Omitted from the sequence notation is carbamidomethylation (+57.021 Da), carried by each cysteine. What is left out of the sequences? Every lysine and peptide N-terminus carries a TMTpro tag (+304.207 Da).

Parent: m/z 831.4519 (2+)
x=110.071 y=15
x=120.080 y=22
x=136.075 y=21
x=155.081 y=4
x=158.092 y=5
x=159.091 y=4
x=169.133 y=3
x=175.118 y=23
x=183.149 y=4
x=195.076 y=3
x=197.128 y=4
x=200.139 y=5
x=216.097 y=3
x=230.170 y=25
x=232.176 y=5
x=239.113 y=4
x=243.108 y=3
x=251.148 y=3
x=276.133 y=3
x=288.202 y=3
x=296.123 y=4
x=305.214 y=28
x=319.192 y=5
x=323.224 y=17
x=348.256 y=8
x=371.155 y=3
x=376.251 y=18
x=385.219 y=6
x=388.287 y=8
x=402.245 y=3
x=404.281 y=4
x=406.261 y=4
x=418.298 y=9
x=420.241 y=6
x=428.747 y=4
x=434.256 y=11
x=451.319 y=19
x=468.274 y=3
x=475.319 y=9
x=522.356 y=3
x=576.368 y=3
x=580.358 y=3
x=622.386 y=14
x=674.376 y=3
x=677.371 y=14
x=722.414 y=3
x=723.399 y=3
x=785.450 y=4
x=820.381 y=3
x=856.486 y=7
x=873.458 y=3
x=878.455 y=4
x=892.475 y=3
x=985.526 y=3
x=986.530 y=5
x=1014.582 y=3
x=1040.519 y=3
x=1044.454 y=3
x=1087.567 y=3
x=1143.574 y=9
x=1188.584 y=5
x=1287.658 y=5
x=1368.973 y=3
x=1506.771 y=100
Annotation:
mz,ion
120.080,immonium F
136.075,immonium Y
158.092,y1-17
175.118,y1
288.202,y2
305.214,cleaved tag
348.256,a1
376.251,b1
385.219,y3-17
402.245,y3
475.319,b2
622.386,b3
677.371,y5
785.450,b4
856.486,b5
985.526,b6
1040.519,y8
Best hit: AVFYAEFQNIR 0.99
Theoretical neutral mass: 1660.8898 Da; Matched intensity: 35%; Cleavages seen: 9 of 10; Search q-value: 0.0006; Protein's organism: Mus musculus; Order not fixed by the main ion series: F7-Q8

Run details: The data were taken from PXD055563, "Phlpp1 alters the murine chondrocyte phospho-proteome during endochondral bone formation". Species sampled: Mus musculus. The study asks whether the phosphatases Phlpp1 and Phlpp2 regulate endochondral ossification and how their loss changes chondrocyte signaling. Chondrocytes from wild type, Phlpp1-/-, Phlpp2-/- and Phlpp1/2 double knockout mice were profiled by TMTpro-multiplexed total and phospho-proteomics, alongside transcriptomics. Experimental condition: material: chondrocytes; extract: total protein (unenriched); fraction: 11. The proteins underwent trypsin digestion. What were the spectra measured on? Orbitrap Fusion Lumos.